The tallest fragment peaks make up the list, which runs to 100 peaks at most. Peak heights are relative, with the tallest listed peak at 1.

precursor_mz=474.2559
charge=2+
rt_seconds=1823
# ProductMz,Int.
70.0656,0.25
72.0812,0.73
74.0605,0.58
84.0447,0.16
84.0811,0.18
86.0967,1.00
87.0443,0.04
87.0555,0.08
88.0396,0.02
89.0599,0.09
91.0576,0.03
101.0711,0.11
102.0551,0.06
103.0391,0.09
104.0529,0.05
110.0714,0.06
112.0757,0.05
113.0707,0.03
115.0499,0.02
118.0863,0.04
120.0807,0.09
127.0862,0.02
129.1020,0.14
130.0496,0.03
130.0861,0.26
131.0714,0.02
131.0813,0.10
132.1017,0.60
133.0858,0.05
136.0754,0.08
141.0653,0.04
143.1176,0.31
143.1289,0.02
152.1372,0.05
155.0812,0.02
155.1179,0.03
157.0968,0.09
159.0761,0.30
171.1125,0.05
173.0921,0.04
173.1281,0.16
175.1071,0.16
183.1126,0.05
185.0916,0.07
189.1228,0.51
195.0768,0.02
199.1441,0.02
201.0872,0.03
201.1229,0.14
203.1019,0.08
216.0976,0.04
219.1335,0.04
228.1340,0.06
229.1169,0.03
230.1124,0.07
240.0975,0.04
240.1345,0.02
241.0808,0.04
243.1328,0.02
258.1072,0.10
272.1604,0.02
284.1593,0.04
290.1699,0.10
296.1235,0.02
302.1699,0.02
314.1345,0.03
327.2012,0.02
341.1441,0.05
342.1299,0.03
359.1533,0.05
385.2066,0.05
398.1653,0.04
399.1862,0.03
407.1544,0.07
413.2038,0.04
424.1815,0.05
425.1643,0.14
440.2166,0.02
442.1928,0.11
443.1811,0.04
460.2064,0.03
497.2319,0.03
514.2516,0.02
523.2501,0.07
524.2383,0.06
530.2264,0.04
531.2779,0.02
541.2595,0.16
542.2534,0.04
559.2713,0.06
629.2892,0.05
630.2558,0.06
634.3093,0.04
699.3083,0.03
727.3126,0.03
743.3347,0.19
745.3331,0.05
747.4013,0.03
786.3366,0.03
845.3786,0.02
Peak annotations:
132.1017,y_1 +L
189.1228,y_2 +G
290.1699,y_3 +T
258.1072,b_2 +QE
359.1533,b_3 +T
460.2064,b_4 +T
559.2713,b_5 +V
171.1125,y_2-18
272.1604,y_3-18
240.0975,b_2-18
241.0808,b_2-17
341.1441,b_3-18
342.1299,b_3-17
442.1928,b_4-18
541.2595,b_5-18
101.0711,a_1
230.1124,a_2
531.2779,a_5
284.1593,internal TTV-18
302.1699,internal TTV
72.0812,V immonium
74.0605,T immonium
84.0447,E-18 immonium
86.0967,L/I immonium
102.0551,E immonium
Best hit: QETTVVTGL 99%
Modified residues: none
Theoretical neutral mass: 946.4971 Da
Mass error: +0.1 ppm
Matched intensity: 49%
Backbone bonds with an ion: 7 of 8
From protein: Pre-B-cell leukemia transcription factor-interacting protein 1 (PBXIP1, Q96AQ6)
Protein positions: 106-114
Observed mass: 946.497 Da
Residues the ladder does not order: Q1-E2

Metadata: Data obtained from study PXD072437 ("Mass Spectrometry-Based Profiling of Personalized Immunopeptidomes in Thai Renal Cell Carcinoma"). The sample was obtained from Homo sapiens. Sample conditions: material: kidney tumour tissue; clinical group: renal cell carcinoma; extract: HLA class I immunopeptides (W6/32 immunoprecipitation); fraction: 2. Sample preparation did not include digestion with a protease. The instrument used was Q Exactive HF.